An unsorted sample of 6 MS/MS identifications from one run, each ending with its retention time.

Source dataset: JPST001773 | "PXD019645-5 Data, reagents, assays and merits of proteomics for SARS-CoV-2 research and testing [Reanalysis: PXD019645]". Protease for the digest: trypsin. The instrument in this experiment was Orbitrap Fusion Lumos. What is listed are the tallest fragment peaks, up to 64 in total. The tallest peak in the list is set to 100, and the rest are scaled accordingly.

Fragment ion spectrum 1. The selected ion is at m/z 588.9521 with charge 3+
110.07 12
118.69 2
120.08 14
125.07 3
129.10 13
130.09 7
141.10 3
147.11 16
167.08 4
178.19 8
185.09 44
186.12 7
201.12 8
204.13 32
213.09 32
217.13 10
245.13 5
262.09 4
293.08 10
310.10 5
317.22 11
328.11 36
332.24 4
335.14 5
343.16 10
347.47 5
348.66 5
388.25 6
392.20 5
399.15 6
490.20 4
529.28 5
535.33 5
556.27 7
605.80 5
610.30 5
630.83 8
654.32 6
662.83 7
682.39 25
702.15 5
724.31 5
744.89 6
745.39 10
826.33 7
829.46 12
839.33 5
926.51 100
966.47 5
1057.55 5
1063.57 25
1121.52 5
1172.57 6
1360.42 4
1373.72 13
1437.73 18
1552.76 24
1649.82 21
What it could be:
* DPDINM[Oxidation]HPFFFALGK: 0.99
Explained peaks:
mz,ion
147.11,y1
204.13,y2
317.22,y3
388.25,y4
682.39,y6
829.46,y7
926.51,y8
1063.57,y9
605.80,y10++
662.83,y11++
1437.73,y12
1552.76,y13
1649.82,y14
213.09,b2
328.11,b3
839.33,b7
129.10,y1-H2O
130.09,y1-NH3
186.12,y2-H2O
630.83,y11-CH4SO++
654.32,y11-NH3++
310.10,b3-H2O
185.09,a2
217.13,int PF-CO
245.13,int PF
262.09,int NM[Oxidation]
343.16,int DIN
392.20,int PFF
399.15,int NM[Oxidation]H
110.07,immonium H
120.08,immonium F
tR = 13.7 min

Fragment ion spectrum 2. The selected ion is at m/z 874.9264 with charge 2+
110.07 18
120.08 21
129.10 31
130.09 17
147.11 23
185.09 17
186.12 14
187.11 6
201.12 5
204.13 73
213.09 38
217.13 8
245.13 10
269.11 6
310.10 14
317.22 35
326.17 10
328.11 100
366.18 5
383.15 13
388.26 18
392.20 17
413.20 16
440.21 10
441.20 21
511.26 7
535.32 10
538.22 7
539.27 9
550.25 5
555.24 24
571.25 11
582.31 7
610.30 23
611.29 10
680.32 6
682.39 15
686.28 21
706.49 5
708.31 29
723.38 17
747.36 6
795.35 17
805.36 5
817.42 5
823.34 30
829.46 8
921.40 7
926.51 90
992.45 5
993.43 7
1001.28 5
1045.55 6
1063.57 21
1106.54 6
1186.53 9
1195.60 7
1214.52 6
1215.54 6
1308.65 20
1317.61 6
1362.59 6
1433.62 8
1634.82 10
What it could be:
* DPDINMHPFFFALGK: 0.99
Explained peaks:
mz,ion
147.11,y1
204.13,y2
317.22,y3
388.26,y4
535.32,y5
682.39,y6
829.46,y7
926.51,y8
1063.57,y9
1308.65,y11
817.42,y14++
213.09,b2
328.11,b3
441.20,b4
555.24,b5
686.28,b6
823.34,b7
1214.52,b10
129.10,y1-H2O
130.09,y1-NH3
186.12,y2-H2O
187.11,y2-NH3
310.10,b3-H2O
538.22,b5-NH3
708.31,b12-NH3++
185.09,a2
413.20,a4
795.35,a7
1186.53,a10
217.13,int PF-CO
245.13,int PF
269.11,int MH
326.17,int PDI
366.18,int FFA
383.15,int NMH
392.20,int PFF
440.21,int PDIN
539.27,int PFFF
571.25,int PDINM
723.38,int PFFFAL
110.07,immonium H
120.08,immonium F
tR = 15.2 min

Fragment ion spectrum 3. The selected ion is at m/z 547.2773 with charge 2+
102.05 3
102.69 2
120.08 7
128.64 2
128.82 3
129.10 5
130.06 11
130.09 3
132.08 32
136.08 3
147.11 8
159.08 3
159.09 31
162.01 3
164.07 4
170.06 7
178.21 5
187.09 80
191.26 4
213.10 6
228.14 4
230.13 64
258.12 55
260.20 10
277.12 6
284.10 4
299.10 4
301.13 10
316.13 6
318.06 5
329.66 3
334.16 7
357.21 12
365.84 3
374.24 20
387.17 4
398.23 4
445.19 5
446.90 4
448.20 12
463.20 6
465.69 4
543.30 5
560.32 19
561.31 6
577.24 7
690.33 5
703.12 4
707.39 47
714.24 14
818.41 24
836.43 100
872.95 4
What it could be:
* AWEFWNLK: 0.99
Explained peaks:
mz,ion
147.11,y1
260.20,y2
374.24,y3
560.32,y4
707.39,y5
836.43,y6
258.12,b2
387.17,b3
129.10,y1-H2O
130.09,y1-NH3
357.21,y3-NH3
543.30,y4-NH3
818.41,y6-H2O
230.13,a2
277.12,int EF
301.13,int WN
316.13,int WE
334.16,int FW
445.19,int WEF-H2O
448.20,int FWN
463.20,int WEF
577.24,int EFWN
102.05,immonium E
120.08,immonium F
159.09,immonium W
tR = 13.7 min

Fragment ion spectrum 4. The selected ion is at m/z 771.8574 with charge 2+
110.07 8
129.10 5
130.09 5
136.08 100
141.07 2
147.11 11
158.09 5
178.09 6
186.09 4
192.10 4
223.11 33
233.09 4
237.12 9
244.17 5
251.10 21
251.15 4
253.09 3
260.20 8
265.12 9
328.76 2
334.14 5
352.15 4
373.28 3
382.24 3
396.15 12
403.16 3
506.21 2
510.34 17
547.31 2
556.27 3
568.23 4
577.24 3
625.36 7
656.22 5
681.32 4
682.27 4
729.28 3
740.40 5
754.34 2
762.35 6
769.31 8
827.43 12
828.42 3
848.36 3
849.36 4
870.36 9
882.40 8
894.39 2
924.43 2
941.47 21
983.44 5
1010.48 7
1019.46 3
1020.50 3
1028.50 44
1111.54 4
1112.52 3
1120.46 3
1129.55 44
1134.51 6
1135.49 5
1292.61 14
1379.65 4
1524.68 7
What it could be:
* YSYTSNSDDHLLK: 0.99
Explained peaks:
mz,ion
147.11,y1
260.20,y2
373.28,y3
510.34,y4
625.36,y5
740.40,y6
827.43,y7
941.47,y8
1028.50,y9
1129.55,y10
1292.61,y11
1379.65,y12
251.10,b2
129.10,y1-H2O
130.09,y1-NH3
924.43,y8-NH3
1010.48,y9-H2O
1111.54,y10-H2O
1112.52,y10-NH3
556.27,y10-H2O++
681.32,y12-H2O++
233.09,b2-H2O
396.15,b3-H2O
223.11,a2
237.12,int YT-CO
251.15,int HL
253.09,int DH
265.12,int YT
334.14,int SYT-H2O
352.15,int SYT
110.07,immonium H
136.08,immonium Y
tR = 6.5 min

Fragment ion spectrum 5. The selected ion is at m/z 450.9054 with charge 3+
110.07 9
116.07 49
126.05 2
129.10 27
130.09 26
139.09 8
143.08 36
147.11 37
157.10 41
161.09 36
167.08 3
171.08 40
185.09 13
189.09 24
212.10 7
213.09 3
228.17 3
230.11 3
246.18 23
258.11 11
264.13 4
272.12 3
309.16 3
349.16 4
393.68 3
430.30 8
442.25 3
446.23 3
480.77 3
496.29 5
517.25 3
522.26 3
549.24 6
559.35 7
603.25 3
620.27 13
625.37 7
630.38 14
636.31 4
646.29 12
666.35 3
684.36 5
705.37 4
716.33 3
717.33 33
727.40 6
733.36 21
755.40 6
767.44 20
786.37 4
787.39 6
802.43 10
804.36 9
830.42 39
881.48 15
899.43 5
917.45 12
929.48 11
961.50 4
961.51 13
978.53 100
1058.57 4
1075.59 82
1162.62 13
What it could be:
* STSPPNHAEAIVK: 0.99
Explained peaks:
mz,ion
147.11,y1
246.18,y2
430.30,y4
559.35,y5
630.38,y6
767.44,y7
881.48,y8
978.53,y9
1075.59,y10
1162.62,y11
189.09,b2
129.10,y1-H2O
130.09,y1-NH3
228.17,y2-H2O
961.51,y9-NH3
480.77,y9-H2O++
1058.57,y10-NH3
171.08,b2-H2O
258.11,b3-H2O
161.09,a2
157.10,int SP-CO
167.08,int SP-H2O
185.09,int SP
212.10,int PN
272.12,int AEA
309.16,int PPN
349.16,int PNH
517.25,int PPNHA
549.24,int PNHAE
646.29,int PPNHAE
110.07,immonium H
tR = 4.0 min

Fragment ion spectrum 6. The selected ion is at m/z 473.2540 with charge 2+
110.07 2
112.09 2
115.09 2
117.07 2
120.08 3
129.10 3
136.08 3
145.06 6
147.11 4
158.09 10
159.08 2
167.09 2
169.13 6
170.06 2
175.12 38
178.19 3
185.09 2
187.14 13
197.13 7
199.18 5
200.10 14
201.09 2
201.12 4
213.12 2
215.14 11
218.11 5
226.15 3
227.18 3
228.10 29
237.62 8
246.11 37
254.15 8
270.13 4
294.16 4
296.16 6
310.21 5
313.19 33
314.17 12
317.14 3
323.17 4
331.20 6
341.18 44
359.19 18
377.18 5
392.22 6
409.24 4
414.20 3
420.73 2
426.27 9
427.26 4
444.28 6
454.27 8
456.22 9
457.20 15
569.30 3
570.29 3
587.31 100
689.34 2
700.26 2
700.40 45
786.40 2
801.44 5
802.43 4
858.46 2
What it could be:
* SGTLLPSDR: 0.99
Explained peaks:
mz,ion
175.12,y1
377.18,y3
237.62,y4++
587.31,y5
294.16,y5++
700.40,y6
801.44,y7
858.46,y8
145.06,b2
246.11,b3
359.19,b4
158.09,y1-NH3
456.22,y4-H2O
457.20,y4-NH3
569.30,y5-H2O
570.29,y5-NH3
392.22,y7-H2O++
420.73,y8-H2O++
228.10,b3-H2O
341.18,b4-H2O
454.27,b5-H2O
117.07,a2
218.11,a3
331.20,a4
159.08,int GT
185.09,int PS
187.14,int TL-CO
197.13,int TL-H2O
199.18,int LL-CO
215.14,int TL
227.18,int LL
112.09,immonium R-NH3
tR = 6.5 min